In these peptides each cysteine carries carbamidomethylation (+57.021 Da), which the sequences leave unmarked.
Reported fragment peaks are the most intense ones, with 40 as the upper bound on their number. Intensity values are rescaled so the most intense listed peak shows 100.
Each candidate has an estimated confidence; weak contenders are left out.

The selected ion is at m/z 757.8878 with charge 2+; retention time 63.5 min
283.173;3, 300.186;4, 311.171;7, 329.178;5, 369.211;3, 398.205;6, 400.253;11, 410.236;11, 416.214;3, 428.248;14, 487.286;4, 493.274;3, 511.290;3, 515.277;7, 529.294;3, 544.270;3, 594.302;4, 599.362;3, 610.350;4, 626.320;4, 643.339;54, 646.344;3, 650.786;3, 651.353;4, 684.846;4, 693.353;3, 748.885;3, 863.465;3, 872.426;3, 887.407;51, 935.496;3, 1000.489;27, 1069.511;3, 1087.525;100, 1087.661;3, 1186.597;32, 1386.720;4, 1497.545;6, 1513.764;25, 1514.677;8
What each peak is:
643.339 → y5
887.407 → y7 +ED
1000.489 → y8 +I
1087.525 → y9 +S
544.270 → y9^2+
1186.597 → y10 +V
1386.720 → y12 +SL
329.178 → b4
428.248 → b5 +V
515.277 → b6 +S
872.426 → b9 +IED
626.320 → y5-17
1069.511 → y9-18
684.846 → y12-18^2+
311.171 → b4-18
410.236 → b5-18
610.350 → b7-18
400.253 → a5
487.286 → a6
748.885 → parent-18^2+
Likeliest peptide: GASLVSIEDPEELR
Probability: 90%
Formula: C64H107N17O25
Calculated mass: 1513.7624 Da
Error: -0.9 ppm
Bond coverage: 6 of 13
Precursor neutral mass: 1513.761 Da

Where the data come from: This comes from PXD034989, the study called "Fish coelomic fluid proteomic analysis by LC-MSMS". The peptides result from digestion with trypsin. Spectra were acquired on timsTOF Pro.